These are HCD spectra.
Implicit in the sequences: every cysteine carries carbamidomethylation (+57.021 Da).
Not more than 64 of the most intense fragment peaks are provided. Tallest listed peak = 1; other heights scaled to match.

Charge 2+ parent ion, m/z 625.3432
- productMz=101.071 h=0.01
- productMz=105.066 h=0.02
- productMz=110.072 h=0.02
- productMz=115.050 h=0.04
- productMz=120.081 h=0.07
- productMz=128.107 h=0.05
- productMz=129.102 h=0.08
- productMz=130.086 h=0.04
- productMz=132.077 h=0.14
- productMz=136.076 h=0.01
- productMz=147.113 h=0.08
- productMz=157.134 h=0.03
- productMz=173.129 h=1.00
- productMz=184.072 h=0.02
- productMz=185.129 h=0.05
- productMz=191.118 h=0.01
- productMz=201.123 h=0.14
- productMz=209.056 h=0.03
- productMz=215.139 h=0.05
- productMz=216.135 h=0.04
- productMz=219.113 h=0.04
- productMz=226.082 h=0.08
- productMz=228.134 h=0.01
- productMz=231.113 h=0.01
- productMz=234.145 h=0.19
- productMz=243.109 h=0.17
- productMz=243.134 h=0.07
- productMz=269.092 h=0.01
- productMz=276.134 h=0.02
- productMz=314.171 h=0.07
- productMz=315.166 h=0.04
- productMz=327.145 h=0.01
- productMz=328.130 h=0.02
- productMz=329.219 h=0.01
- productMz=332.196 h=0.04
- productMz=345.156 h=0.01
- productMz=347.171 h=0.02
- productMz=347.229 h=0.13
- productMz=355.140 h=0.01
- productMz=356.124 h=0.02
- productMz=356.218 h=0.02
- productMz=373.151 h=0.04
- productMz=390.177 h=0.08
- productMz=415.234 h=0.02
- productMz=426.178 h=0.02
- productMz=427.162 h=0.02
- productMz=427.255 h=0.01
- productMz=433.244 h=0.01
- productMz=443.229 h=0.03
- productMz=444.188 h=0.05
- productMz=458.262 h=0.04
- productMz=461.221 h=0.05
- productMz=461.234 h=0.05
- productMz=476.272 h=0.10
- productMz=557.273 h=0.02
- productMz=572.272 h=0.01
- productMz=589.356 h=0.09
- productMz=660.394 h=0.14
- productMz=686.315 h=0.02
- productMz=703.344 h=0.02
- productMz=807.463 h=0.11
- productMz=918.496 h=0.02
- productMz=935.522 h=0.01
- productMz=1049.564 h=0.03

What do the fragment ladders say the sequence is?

Precursor: m/z 625.3432; charge: 2+; neutral mass: 1248.672 Da.

Starting from water plus a proton (19.018), the y series reads from the C-terminus:
y1 147.113: +128.095 = K
y2 234.145: +87.032 = S
y3 347.229: +113.084 = L/I
y4 476.272: +129.043 = E
y5 589.356: +113.084 = L/I
y6 660.394: +71.038 = A
y7 807.463: +147.069 = F
y8 935.522: +128.059 = Q
y9 1049.564: +114.042 = N
Spacing between the final y ion and MH+: 200.12 = a gap, perhaps L/I + S, or T + V

The b series goes from the N-terminus, and its starting value is a proton (1.007):
b2 201.123: +200.116 = a gap, perhaps L/I + S, or T + V
b3 315.166: +114.043 = N
b4 443.229: +128.063 = Q

Putting the steps together: [200.116]NQFALELSK. This is not a full sequence. I and L are not distinguished.

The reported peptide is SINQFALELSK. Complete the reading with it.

SI weighs 200.116, for the gap of 200.116.
Whole peptide: calculated 1248.671 Da, measured 1248.672.

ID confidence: 0.99
Peak identities: 101.071: immonium Q; 120.081: immonium F; 129.102: y1-H2O; 130.086: y1-NH3; 147.113: y1; 157.134: internal AL-CO; 173.129: a2; 185.129: internal AL; 191.118: internal FA-CO; 201.123: b2; 215.139: internal LE-CO; 216.135: y2-H2O; 219.113: internal FA; 228.134: internal IN; 234.145: y2; 243.109: internal NQ; 243.134: internal LE; 276.134: internal QF; 314.171: internal ALE; 315.166: b3; 329.219: y3-H2O; 332.196: internal FAL; 347.171: internal QFA; 347.229: y3; 356.218: internal LEL; 390.177: internal NQF; 427.255: internal ALEL; 443.229: b4; 458.262: y4-H2O; 476.272: y4; 589.356: y5; 660.394: y6; 807.463: y7; 918.496: y8-NH3; 935.522: y8; 1049.564: y9